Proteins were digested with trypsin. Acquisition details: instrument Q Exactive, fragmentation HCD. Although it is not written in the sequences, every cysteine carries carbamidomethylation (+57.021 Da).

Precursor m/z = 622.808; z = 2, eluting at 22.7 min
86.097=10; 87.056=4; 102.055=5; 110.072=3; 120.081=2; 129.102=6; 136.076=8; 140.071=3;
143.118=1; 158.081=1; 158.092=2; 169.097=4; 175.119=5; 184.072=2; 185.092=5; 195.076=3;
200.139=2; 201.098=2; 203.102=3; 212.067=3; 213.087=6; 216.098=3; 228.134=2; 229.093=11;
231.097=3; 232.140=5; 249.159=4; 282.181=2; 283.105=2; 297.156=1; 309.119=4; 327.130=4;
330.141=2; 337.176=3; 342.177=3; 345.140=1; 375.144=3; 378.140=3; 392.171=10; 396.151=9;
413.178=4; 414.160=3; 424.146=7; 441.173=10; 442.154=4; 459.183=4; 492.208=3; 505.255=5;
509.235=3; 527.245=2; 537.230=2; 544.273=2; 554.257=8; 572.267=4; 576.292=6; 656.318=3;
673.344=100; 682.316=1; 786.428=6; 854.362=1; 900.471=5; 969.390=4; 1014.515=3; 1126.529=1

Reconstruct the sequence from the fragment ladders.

The precursor ion at m/z 622.808 carries charge 2+, so its neutral mass is 1243.601 Da.

From the C-terminus, the y series, with water plus one proton (19.018) as its origin:
y1 175.119: +156.101 = R
y2 232.140: +57.021 = G
y3 392.171: +160.031 = C(+57.02)
y4 505.255: +113.084 = L/I
y5 576.292: +71.037 = A
y6 673.344: +97.052 = P
y7 786.428: +113.084 = L/I
y8 900.471: +114.043 = N
y9 1014.515: +114.044 = N
The gap from the last y ion to the whole peptide (MH+) is 230.09, which corresponds to possibly E + T, or M + V (order not shown)

b ladder from the N-terminus, baseline proton = 1.007:
b2 231.097: +230.090 = possibly E + T, or M + V (order not shown)
b3 345.140: +114.043 = N
b4 459.183: +114.043 = N
b5 572.267: +113.084 = L/I

These singly charged ions give only part of the sequence: (230.090 Da)NNLPALCGR. L = Leu or Ile.

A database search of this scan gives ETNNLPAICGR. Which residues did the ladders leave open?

230.090 Da is ET, whose residues add up to 230.090.
Its calculated mass is 1243.598 Da, and the precursor gives 1243.601.

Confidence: 99%
Labelled peaks:
mz,ion
175.119,y1
232.140,y2
392.171,y3
505.255,y4
576.292,y5
673.344,y6
337.176,y6²⁺
786.428,y7
900.471,y8
1014.515,y9
231.097,b2
345.140,b3
459.183,b4
572.267,b5
158.092,y1-NH3
375.144,y3-NH3
656.318,y6-NH3
213.087,b2-H2O
327.130,b3-H2O
441.173,b4-H2O
442.154,b4-NH3
554.257,b5-H2O
102.055,a1
203.102,a2
544.273,a5
169.097,internal-PA
200.139,internal-NL-CO
201.098,internal-NN-CO
216.098,internal-TN
228.134,internal-NL
229.093,internal-NN
282.181,internal-LPA
330.141,internal-TNN
342.177,internal-NNL
86.097,immonium L/I
87.056,immonium N